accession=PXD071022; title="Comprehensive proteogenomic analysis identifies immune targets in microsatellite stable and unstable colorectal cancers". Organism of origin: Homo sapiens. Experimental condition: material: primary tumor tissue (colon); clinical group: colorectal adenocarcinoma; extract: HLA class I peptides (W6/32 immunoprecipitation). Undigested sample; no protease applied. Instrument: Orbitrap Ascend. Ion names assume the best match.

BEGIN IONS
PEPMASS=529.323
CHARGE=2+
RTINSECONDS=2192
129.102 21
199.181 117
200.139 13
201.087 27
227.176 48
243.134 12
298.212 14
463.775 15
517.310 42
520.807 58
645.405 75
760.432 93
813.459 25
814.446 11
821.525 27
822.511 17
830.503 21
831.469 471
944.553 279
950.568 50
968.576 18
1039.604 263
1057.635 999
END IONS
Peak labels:
a2: 199.18
b2: 227.18
y2-NH3: 243.13
b3: 298.21
b8(2+): 463.78
y4: 517.31
p-NH3(2+): 520.81
y5: 645.41
y6: 760.43
y7-H2O: 813.46
y7-NH3: 814.45
y7: 831.47
y8: 944.55
p: 1057.64
Proposed peptides:
1. ILADKTRQL	99%
PTMs: none
Chemical formula: C46H84N14O14
Theoretical neutral mass: 1056.6291 Da
Protein: Inositol polyphosphate-4-phosphatase type I A (INPP4A, Q96PE3)
Residues: 450-458
Order taken from the database: T6-Q8